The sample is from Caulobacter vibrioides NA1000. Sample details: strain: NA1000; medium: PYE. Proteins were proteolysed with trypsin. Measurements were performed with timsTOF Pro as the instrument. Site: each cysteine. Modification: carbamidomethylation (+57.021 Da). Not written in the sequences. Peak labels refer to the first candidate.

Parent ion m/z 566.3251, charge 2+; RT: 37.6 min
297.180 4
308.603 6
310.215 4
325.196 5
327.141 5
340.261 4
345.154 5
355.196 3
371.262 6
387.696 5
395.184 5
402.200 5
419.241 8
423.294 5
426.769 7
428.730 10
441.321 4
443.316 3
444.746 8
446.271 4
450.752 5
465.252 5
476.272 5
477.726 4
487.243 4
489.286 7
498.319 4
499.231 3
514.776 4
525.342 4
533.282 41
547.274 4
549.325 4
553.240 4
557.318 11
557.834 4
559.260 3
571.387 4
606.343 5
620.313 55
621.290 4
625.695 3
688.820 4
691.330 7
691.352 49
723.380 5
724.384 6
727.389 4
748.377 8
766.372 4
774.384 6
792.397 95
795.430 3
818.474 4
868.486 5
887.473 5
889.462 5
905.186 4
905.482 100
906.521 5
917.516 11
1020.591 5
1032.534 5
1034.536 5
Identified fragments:
* 340.261 = b3+
* 387.696 = y8-H2O++
* 419.241 = y3+
* 423.294 = b4-H2O+
* 533.282 = y5+
* 557.318 = parent-H2O++
* 620.313 = y6+
* 691.352 = y7+
* 774.384 = y8-H2O+
* 792.397 = y8+
* 887.473 = y9-H2O+
* 905.482 = y9+
Rank 1: LILTASGGPFR, secure, 99%
Modifications: none | Share of listed intensity explained: 60% | Protein's organism: Caulobacter vibrioides | Residues whose order the peaks leave open: P9-R11